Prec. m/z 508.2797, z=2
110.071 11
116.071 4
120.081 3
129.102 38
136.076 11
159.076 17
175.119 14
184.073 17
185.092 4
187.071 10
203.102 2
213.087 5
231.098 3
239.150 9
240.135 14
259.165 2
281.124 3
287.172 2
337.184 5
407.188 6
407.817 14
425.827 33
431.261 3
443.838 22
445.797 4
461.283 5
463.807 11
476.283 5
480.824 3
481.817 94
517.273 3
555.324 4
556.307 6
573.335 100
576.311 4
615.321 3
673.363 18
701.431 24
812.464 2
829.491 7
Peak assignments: y5 = 573.335 | y6 = 701.431 | a2 = 159.076 | y1 = 175.119 | b2 = 187.071 | y7 = 829.491 | y5-NH3 = 556.307 | y4 = 476.283 | y5-H2O = 555.324 | y7-NH3 = 812.464 | y5++ = 287.172
Proposed peptide: DAQKPSLTR [0.99]
Modified residues: none
Monoisotopic mass: 1014.5458 Da
Precursor mass error: -0.9 ppm
Matched intensity: 35%
Bond coverage: 5 of 8
Organism: Homo sapiens
Observed mass: 1014.545 Da
Residues the ladder does not order: D1-A2, S6-T8

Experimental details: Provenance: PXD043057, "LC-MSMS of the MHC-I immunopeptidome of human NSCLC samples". The sample under study is from Homo sapiens. Conditions of this sample: material: lung tumor tissue; clinical group: non-small cell lung carcinoma; extract: MHC class I immunoprecipitation (W6/32), eluted peptides. Enzyme field: none; sample not digested. For these measurements the instrument was orbitrap.